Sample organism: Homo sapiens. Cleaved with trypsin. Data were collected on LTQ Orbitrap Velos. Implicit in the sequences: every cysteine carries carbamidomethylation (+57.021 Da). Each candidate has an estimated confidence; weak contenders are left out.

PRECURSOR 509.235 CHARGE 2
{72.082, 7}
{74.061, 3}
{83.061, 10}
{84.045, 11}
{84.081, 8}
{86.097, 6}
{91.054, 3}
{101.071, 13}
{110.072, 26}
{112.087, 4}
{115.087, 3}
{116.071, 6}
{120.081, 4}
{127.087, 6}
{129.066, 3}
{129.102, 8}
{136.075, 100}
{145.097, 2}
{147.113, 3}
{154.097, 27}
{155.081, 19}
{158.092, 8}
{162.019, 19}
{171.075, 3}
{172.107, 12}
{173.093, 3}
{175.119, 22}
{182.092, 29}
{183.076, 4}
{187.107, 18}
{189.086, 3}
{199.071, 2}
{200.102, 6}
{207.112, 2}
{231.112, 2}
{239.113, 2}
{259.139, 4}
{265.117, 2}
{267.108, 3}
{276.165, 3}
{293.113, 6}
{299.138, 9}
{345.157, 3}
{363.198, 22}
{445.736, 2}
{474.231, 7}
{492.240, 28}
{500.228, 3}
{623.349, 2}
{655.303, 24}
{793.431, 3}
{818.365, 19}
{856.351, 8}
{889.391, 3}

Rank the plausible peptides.
QAYYESTR (0.99)

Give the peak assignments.
74.061: imm. T, 84.045: imm. E-H2O, 101.071: a1, 112.087: imm. R-NH3, 136.075: imm. Y, 158.092: y1-NH3, 171.075: int. ST-H2O, 172.107: a2, 175.119: y1, 182.092: b2-H2O, 183.076: b2-NH3, 189.086: int. ST, 200.102: b2, 259.139: y2-NH3, 265.117: int. YE-CO, 276.165: y2, 293.113: int. YE, 345.157: b3-H2O, 363.198: y3, 474.231: y4-H2O, 492.240: y4, 500.228: precursor-H2O++, 655.303: y5, 818.365: y6

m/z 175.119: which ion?
The peak at m/z 175.119 is the ion y1, which here means the last residue (R), charge 1+.